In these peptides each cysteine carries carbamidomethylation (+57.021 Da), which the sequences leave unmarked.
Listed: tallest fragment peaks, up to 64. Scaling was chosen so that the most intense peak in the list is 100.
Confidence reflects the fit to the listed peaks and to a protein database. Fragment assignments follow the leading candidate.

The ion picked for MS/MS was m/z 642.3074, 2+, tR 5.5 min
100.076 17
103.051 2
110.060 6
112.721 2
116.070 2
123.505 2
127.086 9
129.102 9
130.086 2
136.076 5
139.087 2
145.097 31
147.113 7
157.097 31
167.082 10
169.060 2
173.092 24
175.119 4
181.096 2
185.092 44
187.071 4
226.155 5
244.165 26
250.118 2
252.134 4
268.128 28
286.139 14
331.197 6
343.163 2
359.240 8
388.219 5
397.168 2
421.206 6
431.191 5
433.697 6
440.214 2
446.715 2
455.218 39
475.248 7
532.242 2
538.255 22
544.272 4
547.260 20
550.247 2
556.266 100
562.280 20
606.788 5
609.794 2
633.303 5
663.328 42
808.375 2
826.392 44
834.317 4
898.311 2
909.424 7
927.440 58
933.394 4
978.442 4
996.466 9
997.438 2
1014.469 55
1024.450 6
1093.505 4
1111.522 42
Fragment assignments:
147.113  y1 +K
244.165  y2 +P
331.197  y3 +S
388.219  y4 +G
475.248  y5 +S
562.280  y6 +S
663.328  y7 +T
826.392  y8 +Y
927.440  y9 +T
1014.469  y10 +S
1111.522  y11 +P
556.266  y11^2
606.788  y12^2 +T
173.092  b2 +AT
129.102  y1-H2O
130.086  y1-NH3
226.155  y2-H2O
544.272  y6-H2O
808.375  y8-H2O
909.424  y9-H2O
455.218  y9-H2O^2
996.466  y10-H2O
997.438  y10-NH3
1093.505  y11-H2O
547.260  y11-H2O^2
252.134  b3-H2O
440.214  b5-H2O
145.097  a2
633.303  precursor-H2O^2
157.097  int. PS-CO
167.082  int. PS-H2O
185.092  int. PS
268.128  int. TPS-H2O
286.139  int. TPS
550.247  int. PSTYT
136.076  imm Y
Sequence: ATPSTYTSSGSPK
Estimated confidence: 99%
Alternatives: none found
Modified residues: none; Elemental formula: C54H86N14O22; Mass error: -3.0 ppm; Share of listed intensity explained: 84%; Backbone bonds with an ion: 12 of 12; Protein: 2-oxoglutarate dehydrogenase, mitochondrial (ogdh, Q54JE4); Protein's organism: Dictyostelium discoideum; Residues the ladder does not order: none

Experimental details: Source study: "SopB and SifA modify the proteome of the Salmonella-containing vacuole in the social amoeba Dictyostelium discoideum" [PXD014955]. Species in the dataset: Dictyostelium discoideum and Salmonella enterica subsp. enterica serovar Typhimurium str. 14028S. Conditions of this sample: fraction: gel slice 3. Proteolysis was carried out with trypsin. Measured on Q Exactive (HCD).